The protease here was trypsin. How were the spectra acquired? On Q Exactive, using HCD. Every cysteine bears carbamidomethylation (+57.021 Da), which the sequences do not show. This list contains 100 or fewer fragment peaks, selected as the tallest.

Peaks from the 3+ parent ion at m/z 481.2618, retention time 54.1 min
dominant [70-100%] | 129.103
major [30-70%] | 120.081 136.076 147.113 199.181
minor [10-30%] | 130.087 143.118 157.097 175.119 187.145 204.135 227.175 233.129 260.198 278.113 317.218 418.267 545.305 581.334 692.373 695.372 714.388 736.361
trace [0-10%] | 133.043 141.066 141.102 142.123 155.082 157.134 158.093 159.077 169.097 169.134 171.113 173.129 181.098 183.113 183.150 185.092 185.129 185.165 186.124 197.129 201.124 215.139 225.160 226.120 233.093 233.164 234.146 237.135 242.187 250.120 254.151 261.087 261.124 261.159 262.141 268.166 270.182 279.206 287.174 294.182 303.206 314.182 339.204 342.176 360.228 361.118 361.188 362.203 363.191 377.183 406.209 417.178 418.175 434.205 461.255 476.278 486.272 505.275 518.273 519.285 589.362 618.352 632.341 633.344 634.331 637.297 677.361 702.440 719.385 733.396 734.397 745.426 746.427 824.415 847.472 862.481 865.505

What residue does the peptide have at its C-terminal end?
K (lysine).

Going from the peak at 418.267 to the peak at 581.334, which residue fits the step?
A residue mass of 163.063, that of tyrosine (Y), matches the observed gap of 163.067.

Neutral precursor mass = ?
Result 1440.764 Da; calc: (m/z − 1.00728) × 3.

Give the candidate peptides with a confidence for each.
{"IKYNVENYTGLK": "99%"}

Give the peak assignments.
129.103  y1-H2O
130.087  y1-NH3
136.076  imm. Y
147.113  y1
201.124  y4-NH3(2+)
225.160  b2-NH3
242.187  b2
260.198  y2
317.218  y3
377.183  internal-YNV
406.209  internal-KYN
418.267  y4
505.275  internal-KYNV
581.334  y5
677.361  y6-H2O
695.372  y6
824.415  y7

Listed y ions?
y1, y2, y3, y4, y5, y6 and y7.

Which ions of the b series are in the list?
b2.